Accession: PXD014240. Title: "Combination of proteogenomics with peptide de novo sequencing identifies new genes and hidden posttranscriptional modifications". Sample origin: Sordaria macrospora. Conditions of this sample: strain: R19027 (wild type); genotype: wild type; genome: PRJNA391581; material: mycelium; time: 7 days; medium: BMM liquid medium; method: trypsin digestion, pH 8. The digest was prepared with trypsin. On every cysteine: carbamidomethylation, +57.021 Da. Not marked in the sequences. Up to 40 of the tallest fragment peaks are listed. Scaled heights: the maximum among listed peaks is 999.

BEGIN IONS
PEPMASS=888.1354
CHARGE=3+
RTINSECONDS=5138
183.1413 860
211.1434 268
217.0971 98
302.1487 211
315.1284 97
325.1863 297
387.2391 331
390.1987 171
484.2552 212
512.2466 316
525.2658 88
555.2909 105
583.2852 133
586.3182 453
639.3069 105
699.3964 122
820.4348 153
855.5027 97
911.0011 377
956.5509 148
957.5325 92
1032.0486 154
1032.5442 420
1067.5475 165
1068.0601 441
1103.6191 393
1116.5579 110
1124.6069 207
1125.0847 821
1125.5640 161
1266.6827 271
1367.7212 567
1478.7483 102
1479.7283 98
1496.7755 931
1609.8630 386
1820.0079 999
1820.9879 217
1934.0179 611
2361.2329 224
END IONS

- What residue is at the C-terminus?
  K (lysine).

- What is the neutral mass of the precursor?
  Applying (m/z − 1.00728) × 3 yields 2661.384 Da.

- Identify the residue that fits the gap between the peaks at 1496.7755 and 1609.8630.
  Observed difference: 113.0875. Matching residue: leucine or isoleucine (L/I). Residue mass: 113.0841.

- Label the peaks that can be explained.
  - 390.20: y3 +NEK
- 586.32: y5 +PV
- 699.40: y6 +L
- 855.50: y7 +R
- 956.55: y8 +T
- 1103.62: y9 +F
- 1266.68: y10 +Y
- 1367.72: y11 +T
- 1496.78: y12 +E
- 1609.86: y13 +I
- 1820.01: y15 +PL
- 1934.02: y16 +N
- 1032.05: y17^2+ +E
- 1067.55: y18^2+ +A
- 2361.23: y20 +IN
- 302.15: b3 +FGP
- 1478.75: y12-H2O
- 1479.73: y12-NH3
- 512.25: b5-NH3
- 583.29: b6-NH3
- 211.14: PI internal
- 315.13: NAE internal
- 325.19: PIN internal
- 525.27: PINAE internal
- 639.31: PINAEN internal

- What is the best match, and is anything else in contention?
  FGPINAENPLIETYFTRLPVNEK (confidence 99%)

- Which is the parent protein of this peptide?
  Glycogen debranching enzyme (SMACR_01428, A0A8S8ZXT7), residues 460 to 482.